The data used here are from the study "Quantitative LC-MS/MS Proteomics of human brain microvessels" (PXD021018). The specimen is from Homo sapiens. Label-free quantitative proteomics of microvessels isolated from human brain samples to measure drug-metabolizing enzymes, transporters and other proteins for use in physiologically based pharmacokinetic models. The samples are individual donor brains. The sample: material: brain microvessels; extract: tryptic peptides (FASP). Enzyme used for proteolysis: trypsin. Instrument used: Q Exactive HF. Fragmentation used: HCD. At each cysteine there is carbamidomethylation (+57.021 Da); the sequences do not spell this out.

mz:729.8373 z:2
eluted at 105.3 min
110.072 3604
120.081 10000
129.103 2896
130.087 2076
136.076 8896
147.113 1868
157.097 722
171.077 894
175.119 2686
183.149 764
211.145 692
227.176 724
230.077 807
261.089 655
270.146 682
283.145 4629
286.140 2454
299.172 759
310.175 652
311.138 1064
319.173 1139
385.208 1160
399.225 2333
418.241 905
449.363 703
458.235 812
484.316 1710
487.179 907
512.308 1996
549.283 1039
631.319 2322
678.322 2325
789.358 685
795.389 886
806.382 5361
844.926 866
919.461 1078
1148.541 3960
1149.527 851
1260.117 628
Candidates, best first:
1) FYDNIQEMVGSR (confident, 99%)
Elemental formula: C63H95N17O21S; Monoisotopic mass: 1457.6609 Da; Protein's organism: Homo sapiens; Residues whose order the peaks leave open: F1-Y2, D3-N4, G10-S11
Ion assignments: 175.119 (y1 +R), 319.173 (y3 +GS), 418.241 (y4 +V), 549.283 (y5 +M), 678.322 (y6 +E), 806.382 (y7 +Q), 919.461 (y8 +I), 1148.541 (y10 +DN), 311.138 (b2 +FY), 789.358 (y7-NH3), 283.145 (a2), 129.103 (VG-CO internal), 157.097 (VG internal), 230.077 (DN internal), 261.089 (EM internal), 120.081 (Imm-F), 136.076 (Imm-Y)